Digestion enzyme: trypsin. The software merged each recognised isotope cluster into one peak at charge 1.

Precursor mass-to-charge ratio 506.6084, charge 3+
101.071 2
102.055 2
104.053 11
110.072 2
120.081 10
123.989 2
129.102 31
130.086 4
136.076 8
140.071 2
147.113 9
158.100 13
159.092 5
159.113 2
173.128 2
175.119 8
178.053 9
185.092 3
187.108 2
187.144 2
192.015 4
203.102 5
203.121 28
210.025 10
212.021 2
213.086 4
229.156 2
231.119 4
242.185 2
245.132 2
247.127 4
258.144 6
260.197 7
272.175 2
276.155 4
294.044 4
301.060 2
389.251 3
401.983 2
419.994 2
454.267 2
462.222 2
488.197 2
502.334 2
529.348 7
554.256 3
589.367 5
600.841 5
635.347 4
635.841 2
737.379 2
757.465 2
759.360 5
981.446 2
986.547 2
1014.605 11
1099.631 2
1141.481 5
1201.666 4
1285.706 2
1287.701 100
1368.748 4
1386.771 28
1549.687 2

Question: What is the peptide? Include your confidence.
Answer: {"MVSGETRLDLLQR": "99%"}

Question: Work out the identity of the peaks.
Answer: y(1) 175.119; y(4) 529.348; y(6) 757.465; y(8) 1014.605; y(10)(2+) 600.841; y(11) 1287.701; y(12) 1386.771; b(2) 231.119; y(11)-H2O(2+) 635.347; y(11)-NH3(2+) 635.841; y(12)-H2O 1368.748; a(2) 203.121; int. VS-CO 159.113; int. VS 187.108; Q immonium 101.071; E immonium 102.055; M immonium 104.053

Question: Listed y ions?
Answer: y1, y4, y6, y8, y10, y11 and y12.

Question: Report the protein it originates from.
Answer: L-lactate dehydrogenase C chain (Ldhc, P00342), residues 100 to 112.